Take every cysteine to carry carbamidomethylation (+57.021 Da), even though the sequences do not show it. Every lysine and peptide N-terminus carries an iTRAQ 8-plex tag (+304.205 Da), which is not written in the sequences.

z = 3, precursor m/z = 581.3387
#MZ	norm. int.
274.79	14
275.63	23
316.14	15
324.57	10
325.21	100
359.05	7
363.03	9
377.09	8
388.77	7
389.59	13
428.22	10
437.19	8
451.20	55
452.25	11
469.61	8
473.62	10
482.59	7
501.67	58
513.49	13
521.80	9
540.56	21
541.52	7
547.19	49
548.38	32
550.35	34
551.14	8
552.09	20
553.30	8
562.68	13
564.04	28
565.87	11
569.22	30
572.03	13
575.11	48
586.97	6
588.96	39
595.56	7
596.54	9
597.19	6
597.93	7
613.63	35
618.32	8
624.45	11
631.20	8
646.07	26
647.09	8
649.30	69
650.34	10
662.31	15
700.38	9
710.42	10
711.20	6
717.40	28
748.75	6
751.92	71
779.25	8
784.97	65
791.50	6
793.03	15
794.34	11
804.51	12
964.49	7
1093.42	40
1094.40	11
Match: TLVVSCEPTK, confident, 99%
Modified residues: only the fixed ones
Formula: C62[13C]14H132N18[15N]2O23S
Precursor error: +2.1 ppm
Explained intensity: 37%
Bond coverage: 6 of 9
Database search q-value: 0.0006
Taxon: Saccharomyces cerevisiae
Order not fixed by the main ion series: T1-V3, P8-T9
Peak identities: 325.21 is y3(2+), 389.59 is y4(2+), 451.20 is y1, 452.25 is y1 13C, 469.61 is y5(2+), 473.62 is b6-H2O(2+), 482.59 is b6(2+), 513.49 is y6(2+), 547.19 is b7(2+), 562.68 is y7(2+), 586.97 is b8-H2O(2+), 618.32 is b3, 649.30 is y3, 650.34 is y3 13C, 717.40 is b4, 804.51 is b5, 964.49 is b6, 1093.42 is b7, 1094.40 is b7 13C

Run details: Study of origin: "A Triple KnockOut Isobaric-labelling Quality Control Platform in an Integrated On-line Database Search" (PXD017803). This sample is of Saccharomyces cerevisiae origin. Enzymatic digestion was performed using trypsin. MS2 fragmentation method: CID. Fragment tolerance: 0.5 m/z.